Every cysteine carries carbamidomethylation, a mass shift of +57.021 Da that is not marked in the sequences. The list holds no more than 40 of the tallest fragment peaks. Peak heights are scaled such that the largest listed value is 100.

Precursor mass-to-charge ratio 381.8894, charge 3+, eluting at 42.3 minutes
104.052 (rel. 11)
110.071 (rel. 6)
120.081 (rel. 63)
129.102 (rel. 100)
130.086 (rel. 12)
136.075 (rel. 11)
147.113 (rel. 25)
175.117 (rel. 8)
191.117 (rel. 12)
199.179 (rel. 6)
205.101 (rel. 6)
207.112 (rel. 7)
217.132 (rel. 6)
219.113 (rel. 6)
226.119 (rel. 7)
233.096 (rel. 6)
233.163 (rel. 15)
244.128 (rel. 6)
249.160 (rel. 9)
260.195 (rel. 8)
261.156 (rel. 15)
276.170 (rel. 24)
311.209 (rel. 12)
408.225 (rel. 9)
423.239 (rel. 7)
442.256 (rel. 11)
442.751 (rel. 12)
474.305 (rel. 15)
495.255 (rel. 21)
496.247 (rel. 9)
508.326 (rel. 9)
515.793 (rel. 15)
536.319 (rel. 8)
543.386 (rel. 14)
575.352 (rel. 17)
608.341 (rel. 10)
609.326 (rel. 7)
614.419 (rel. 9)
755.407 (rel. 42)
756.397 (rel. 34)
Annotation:
- y1, 147.11
- y3, 408.23
- y4, 495.26
- y5, 608.34
- y6, 755.41
- y8^2+, 515.79
- b2, 261.16
- b4, 536.32
- b7^2+, 442.26
- y1-H2O, 129.10
- y1-NH3, 130.09
- y2-NH3, 244.13
- a2, 233.16
- a4, 508.33
- int. FK, 276.17
- int. FKF, 423.24
- Imm-F, 120.08
Best match: IFKFISFNK (0.99)
Calculated mass: 1142.6488 Da
Precursor mass error: -2.1 ppm
Share of listed intensity explained: 62%
Backbone bonds with an ion: 8 of 8
Measured neutral mass: 1142.646 Da
Order not fixed by the main ion series: none

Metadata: Fragmentation type: HCD. Material: synthetic peptides.